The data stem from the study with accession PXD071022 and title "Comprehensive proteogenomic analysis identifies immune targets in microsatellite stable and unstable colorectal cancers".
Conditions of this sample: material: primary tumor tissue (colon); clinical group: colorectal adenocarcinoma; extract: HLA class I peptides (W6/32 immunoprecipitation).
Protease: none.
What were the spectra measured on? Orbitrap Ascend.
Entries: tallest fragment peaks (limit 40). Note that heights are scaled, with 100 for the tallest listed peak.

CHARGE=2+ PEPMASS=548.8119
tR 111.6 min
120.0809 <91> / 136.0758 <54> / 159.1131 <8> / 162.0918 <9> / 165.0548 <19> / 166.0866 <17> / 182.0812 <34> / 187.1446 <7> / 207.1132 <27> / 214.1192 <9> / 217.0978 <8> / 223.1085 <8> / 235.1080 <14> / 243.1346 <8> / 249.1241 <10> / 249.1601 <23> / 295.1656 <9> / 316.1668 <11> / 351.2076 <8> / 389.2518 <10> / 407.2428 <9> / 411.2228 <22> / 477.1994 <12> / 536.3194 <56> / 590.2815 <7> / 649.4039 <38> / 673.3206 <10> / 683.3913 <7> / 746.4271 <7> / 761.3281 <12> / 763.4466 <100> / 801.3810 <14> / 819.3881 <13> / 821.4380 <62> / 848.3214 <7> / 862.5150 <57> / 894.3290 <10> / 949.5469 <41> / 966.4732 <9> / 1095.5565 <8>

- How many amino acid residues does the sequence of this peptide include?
  The peptide has 9 residues.

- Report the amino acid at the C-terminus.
  Residue: leucine or isoleucine (L/I).

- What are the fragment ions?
  y6: 763.4466
Imm-F: 120.0809
y7: 862.5150
y4: 536.3194
y8: 949.5469
y5: 649.4039
a2: 207.1132
b2: 235.1080
b3-H2O: 316.1668
y3: 389.2518
internal-VN: 214.1192
b2-H2O: 217.0978
y6-NH3: 746.4271

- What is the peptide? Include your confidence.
  FSVNLFRTL 0.99
Probable co-eluting peptide: FEEALQTIF/2 at m/z 549.28, with y1 166.0866, b4 477.1994, b5 590.2815, b7 819.3881, y7 821.4380